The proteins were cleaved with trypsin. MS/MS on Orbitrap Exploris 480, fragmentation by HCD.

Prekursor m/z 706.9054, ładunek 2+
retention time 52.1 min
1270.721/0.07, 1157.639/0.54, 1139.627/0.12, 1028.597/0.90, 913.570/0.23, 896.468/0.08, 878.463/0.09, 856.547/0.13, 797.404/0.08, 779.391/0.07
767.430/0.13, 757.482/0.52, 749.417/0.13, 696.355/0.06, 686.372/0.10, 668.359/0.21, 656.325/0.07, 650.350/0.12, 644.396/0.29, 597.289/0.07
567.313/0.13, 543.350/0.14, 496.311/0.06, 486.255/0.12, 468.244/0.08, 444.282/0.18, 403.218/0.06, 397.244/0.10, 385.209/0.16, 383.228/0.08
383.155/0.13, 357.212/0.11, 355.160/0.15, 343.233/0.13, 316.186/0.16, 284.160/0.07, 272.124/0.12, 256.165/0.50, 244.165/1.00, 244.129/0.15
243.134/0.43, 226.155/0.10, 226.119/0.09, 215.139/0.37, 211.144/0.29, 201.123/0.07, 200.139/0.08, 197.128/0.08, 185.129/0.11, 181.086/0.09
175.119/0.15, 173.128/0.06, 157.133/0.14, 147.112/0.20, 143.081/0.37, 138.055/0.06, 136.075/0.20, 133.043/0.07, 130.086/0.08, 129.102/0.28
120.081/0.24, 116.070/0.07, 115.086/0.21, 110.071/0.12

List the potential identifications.
AALEN(+0.98)GVLTVTVPK
Estimated confidence: near certain
Not ruled out: none in contention

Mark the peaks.
y1 = 147.112; y2 = 244.165; y3 = 343.233; y4 = 444.282; y5 = 543.350; y6 = 644.396; y7 = 757.482; y8 = 856.547; y9 = 913.570; y10 = 1028.597; y11 = 1157.639; y12 = 1270.721; b2 = 143.081; b3 = 256.165; b4 = 385.209; b7 = 656.325; y1-H2O = 129.102; y1-NH3 = 130.086; y2-H2O = 226.155; y11-H2O = 1139.627; a2 = 115.086; a4 = 357.212; int(AL-CO) = 157.133; int(TV-CO) = 173.128; int(AL) = 185.129; int(VP) = 197.128; int(TV) = 201.123; int(LT) = 215.139; int(LE) = 243.134; int(N(+0.98)GV) = 272.124; int(VTVP) = 397.244